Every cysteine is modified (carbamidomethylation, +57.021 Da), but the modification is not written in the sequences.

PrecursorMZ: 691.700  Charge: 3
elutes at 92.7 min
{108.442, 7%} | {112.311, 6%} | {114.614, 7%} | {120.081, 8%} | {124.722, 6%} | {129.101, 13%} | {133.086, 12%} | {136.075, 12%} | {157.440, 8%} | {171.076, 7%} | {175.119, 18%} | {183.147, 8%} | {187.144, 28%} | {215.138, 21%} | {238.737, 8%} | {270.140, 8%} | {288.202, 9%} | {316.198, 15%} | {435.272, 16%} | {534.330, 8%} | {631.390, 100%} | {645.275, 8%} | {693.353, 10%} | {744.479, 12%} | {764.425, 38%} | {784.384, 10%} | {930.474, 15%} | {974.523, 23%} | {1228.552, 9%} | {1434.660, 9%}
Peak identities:
imm. F 120.081
y1 175.119
a2 187.144
b2 215.138
y2 288.202
y5(2+) 316.198
y3 435.272
y4 534.330
y5 631.390
y6 744.479
y12(2+) 764.425
PLTK[+114.0429]DD internal 784.384
y8 974.523
Potential peptides:
* ITSDEPLTK[+114.0429]DDIPVFLR (very strong, 99%)
Molecular formula: C92H149N23O31 | Monoisotopic mass: 2072.0790 Da | Protein: Ataxin-10 (ATXN10, Q9UBB4) | Species: Homo sapiens

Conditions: The biological source of the sample is Homo sapiens. Sample details: strain: HCT116; material: cells; health: colon carcinoma; treatment: untreated; dose: 0 M; time: 0 min; extract: di-Gly peptide enrichment of TUBE-captured ubiquitylated proteins. Digest: trypsin. The experiment used Q Exactive as its mass spectrometer.